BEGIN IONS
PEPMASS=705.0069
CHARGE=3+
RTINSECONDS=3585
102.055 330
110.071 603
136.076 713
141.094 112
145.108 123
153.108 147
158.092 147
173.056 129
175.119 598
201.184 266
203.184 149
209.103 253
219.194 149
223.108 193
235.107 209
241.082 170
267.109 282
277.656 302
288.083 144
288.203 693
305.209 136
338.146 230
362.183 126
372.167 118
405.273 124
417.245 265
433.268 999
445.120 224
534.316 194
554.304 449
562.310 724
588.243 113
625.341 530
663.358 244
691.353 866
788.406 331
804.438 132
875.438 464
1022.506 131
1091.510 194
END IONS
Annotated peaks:
102.055 → imm E
110.071 → imm H
136.076 → imm Y
158.092 → y1-NH3
173.056 → int GD
175.119 → y1
209.103 → int AH
235.107 → int FS
267.109 → int HE
277.656 → y4++
288.083 → int GDD
288.203 → y2
305.209 → cleaved tag
338.146 → int AHE
372.167 → int YAH
405.273 → a1
417.245 → y3
433.268 → b1
534.316 → a2
554.304 → y4
562.310 → b2
625.341 → y5
663.358 → a3
691.353 → b3
788.406 → y6
804.438 → b4
875.438 → y7
1022.506 → y8
1091.510 → b7
Best match: (+304.21)-QEELGDDFSYAHELR
Probability: 99%
Next best: none close
Modified residues: an iTRAQ 8-plex tag on the N-terminus
Elemental formula: C85[13C]7H137N24[15N]O32
Cleavages seen: 12 of 14
From protein: Gamma-tubulin complex component 6 (Tubgcp6, A6K7J3)
Stretches of unproven order: G5-D7

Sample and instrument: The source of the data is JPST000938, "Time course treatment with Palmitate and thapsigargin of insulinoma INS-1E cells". Species of origin: Rattus rattus. Recorded for this sample: material: INS-1E insulinoma cells; strain: INS-1E. The digestion used trypsin. Tandem mass spectra were obtained on LTQ Orbitrap Velos by means of HCD fragmentation.